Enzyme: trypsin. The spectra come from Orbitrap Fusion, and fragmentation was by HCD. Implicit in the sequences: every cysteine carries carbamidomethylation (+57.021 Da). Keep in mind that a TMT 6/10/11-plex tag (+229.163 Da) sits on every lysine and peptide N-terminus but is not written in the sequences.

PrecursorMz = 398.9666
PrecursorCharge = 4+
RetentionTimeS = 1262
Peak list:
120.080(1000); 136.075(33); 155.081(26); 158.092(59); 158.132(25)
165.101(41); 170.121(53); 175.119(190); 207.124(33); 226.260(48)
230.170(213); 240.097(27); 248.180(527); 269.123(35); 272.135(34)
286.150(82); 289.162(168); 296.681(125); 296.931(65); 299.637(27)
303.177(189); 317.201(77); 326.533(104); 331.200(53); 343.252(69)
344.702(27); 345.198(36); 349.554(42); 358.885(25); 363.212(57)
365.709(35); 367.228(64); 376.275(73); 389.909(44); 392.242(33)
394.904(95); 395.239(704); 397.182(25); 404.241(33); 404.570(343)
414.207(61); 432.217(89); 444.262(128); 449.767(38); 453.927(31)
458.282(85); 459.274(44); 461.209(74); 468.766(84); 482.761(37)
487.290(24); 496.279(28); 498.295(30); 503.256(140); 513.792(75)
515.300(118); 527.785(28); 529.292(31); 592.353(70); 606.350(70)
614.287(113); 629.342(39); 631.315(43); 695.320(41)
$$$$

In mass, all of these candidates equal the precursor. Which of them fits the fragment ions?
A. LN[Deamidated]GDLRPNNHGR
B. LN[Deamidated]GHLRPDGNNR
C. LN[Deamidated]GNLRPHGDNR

It is C, LN[Deamidated]GNLRPHGDNR. Count of matched b and y ions: 4 for A, 5 for B and 12 for C.

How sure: firm, 99%
Ion assignments:
mz,ion
230.170,intact tag
175.119,y1
289.162,y2
515.300,b3
458.282,b2
461.209,y4
343.252,b1
158.092,y1-NH3
695.320,y6
629.342,b4
449.767,b6^2
482.761,y8^2
272.135,y2-NH3
498.295,b7^2
299.637,y5^2